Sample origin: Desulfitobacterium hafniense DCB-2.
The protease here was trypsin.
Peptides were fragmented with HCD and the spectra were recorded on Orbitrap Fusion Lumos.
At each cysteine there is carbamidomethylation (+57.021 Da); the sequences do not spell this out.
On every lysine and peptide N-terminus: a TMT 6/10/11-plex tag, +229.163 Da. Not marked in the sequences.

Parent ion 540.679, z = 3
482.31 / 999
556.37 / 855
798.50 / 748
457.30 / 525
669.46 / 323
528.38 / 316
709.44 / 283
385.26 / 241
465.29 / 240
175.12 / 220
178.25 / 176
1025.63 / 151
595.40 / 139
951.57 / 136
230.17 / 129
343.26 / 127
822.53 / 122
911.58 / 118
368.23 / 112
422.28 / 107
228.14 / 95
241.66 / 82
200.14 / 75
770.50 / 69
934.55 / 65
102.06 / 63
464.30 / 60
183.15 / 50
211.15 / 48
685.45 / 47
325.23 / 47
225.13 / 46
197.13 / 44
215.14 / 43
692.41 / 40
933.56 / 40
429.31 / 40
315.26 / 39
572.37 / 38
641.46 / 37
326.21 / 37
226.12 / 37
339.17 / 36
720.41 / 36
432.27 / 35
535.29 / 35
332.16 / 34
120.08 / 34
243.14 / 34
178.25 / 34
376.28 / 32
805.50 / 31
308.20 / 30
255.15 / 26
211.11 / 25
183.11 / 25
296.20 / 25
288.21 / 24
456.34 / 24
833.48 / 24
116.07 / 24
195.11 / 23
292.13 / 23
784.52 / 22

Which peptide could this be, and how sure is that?
1. LNVIEINIPPLR - 99%

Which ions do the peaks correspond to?
482.31 [y4], 556.37 [b3], 798.50 [b5], 457.30 [b2], 669.46 [b4], 528.38 [a3], 709.44 [y6], 385.26 [y3], 465.29 [y4-NH3], 175.12 [y1], 1025.63 [b7], 595.40 [y5], 951.57 [y8], 230.17 [cleaved tag], 343.26 [b1], 822.53 [y7], 911.58 [b6], 368.23 [y3-NH3], 228.14 [IN internal], 241.66 [y4++], 200.14 [IN-CO internal], 770.50 [a5], 934.55 [y8-NH3], 102.06 [immonium E], 464.30 [y4-H2O], 183.15 [IP-CO internal], 211.15 [IP internal], 225.13 [IE-H2O internal], 215.14 [IE-CO internal], 692.41 [y6-NH3], 933.56 [y8-H2O], 429.31 [a2], 315.26 [a1], 641.46 [a4], 243.14 [IE internal], 805.50 [y7-NH3], 308.20 [IPP internal], 288.21 [y2], 195.11 [PP internal]

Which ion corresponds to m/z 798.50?
m/z: 798.50 | Ion: b5 | Description: the first 5 residues (LNVIE), charge 1+